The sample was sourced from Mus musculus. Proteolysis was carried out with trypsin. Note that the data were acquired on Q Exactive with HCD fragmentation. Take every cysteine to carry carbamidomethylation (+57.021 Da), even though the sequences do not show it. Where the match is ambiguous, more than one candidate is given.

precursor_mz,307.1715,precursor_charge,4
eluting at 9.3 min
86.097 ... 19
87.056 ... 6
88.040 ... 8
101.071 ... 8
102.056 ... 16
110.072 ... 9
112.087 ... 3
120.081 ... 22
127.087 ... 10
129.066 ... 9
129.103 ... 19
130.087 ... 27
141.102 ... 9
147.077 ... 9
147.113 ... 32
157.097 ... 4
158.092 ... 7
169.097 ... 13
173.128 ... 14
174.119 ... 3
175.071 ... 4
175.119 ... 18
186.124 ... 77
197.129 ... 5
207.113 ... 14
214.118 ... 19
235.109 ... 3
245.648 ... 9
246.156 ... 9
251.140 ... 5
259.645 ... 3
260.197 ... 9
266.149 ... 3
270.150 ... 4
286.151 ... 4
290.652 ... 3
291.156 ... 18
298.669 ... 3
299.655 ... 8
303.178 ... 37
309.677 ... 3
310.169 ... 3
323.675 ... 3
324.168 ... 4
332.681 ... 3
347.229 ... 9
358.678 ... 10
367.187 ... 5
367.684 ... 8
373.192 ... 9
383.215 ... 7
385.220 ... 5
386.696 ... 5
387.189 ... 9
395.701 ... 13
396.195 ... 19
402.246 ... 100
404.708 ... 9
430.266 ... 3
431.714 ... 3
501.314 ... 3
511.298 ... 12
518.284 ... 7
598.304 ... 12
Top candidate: QIRHESGASIK, confident, 99%
Modified residues: none; Formula: C51H88N18O17; Mass error: -0.5 ppm; Explained intensity: 31%; Bonds covered: 5 of 10; Protein's organism: Mus musculus; Residues whose order the peaks leave open: Q1-E5, S6-G7
Peak annotations:
86.097 ... 19 [immonium L/I]
87.056 ... 6 [none]
88.040 ... 8 [none]
101.071 ... 8 [a1]
102.056 ... 16 [immonium E]
110.072 ... 9 [immonium H]
112.087 ... 3 [immonium R-NH3]
120.081 ... 22 [none]
127.087 ... 10 [none]
129.066 ... 9 [none]
129.103 ... 19 [y1-H2O]
130.087 ... 27 [y1-NH3]
141.102 ... 9 [none]
147.077 ... 9 [none]
147.113 ... 32 [y1]
157.097 ... 4 [none]
158.092 ... 7 [none]
169.097 ... 13 [none]
173.128 ... 14 [none]
174.119 ... 3 [y3++]
175.071 ... 4 [none]
175.119 ... 18 [none]
186.124 ... 77 [none]
197.129 ... 5 [none]
207.113 ... 14 [none]
214.118 ... 19 [none]
235.109 ... 3 [none]
245.648 ... 9 [none]
246.156 ... 9 [none]
251.140 ... 5 [none]
259.645 ... 3 [b4-NH3++]
260.197 ... 9 [y2]
266.149 ... 3 [none]
270.150 ... 4 [none]
286.151 ... 4 [none]
290.652 ... 3 [none]
291.156 ... 18 [none]
298.669 ... 3 [none]
299.655 ... 8 [none]
303.178 ... 37 [none]
309.677 ... 3 [none]
310.169 ... 3 [none]
323.675 ... 3 [b5-H2O++]
324.168 ... 4 [b5-NH3++]
332.681 ... 3 [b5++]
347.229 ... 9 [y3]
358.678 ... 10 [none]
367.187 ... 5 [b6-H2O++]
367.684 ... 8 [b6-NH3++]
373.192 ... 9 [none]
383.215 ... 7 [none]
385.220 ... 5 [none]
386.696 ... 5 [none]
387.189 ... 9 [none]
395.701 ... 13 [b7-H2O++]
396.195 ... 19 [b7-NH3++]
402.246 ... 100 [none]
404.708 ... 9 [b7++]
430.266 ... 3 [none]
431.714 ... 3 [b8-NH3++]
501.314 ... 3 [none]
511.298 ... 12 [none]
518.284 ... 7 [b4-NH3]
598.304 ... 12 [none]